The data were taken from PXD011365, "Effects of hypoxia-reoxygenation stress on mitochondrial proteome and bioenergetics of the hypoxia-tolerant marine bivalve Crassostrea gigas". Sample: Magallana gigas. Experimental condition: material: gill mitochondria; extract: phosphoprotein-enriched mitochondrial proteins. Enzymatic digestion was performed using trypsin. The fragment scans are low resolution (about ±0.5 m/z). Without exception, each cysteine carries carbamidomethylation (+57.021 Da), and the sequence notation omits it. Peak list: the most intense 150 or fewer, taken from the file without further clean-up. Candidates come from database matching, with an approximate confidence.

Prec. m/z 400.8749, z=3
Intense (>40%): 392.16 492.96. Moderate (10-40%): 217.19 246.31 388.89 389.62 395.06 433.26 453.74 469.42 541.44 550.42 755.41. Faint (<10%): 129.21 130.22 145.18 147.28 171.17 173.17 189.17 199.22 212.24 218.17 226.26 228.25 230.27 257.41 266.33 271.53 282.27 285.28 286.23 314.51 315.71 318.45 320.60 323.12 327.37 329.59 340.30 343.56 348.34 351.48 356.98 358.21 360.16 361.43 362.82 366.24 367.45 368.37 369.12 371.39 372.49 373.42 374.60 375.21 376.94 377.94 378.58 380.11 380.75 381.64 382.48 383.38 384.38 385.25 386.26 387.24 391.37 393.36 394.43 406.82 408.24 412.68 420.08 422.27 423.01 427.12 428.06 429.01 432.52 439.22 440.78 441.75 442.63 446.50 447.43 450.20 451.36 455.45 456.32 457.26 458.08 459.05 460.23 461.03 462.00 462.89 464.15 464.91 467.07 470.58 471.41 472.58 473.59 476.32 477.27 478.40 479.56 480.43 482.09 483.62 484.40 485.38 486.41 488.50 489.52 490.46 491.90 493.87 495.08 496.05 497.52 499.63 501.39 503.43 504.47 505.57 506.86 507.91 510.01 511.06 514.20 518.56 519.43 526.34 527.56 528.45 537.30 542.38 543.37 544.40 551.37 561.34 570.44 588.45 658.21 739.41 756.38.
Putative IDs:
1. TDTKPPGEEVK - secure
PTMs: none | Calculated monoisotopic mass: 1199.6034 Da | Mass error: -0.4 ppm | Observed mass: 1199.603 Da
Interpreted peaks:
189.17 a2
217.19 b2
246.31 y2
375.21 y3
395.06 parent-H2O 3+
433.26 y8-H2O 2+
469.42 b9-H2O 2+
492.96 y9 2+
541.44 y10-H2O 2+
550.42 y10 2+
561.34 y5
755.41 y7
756.38 y7 isotope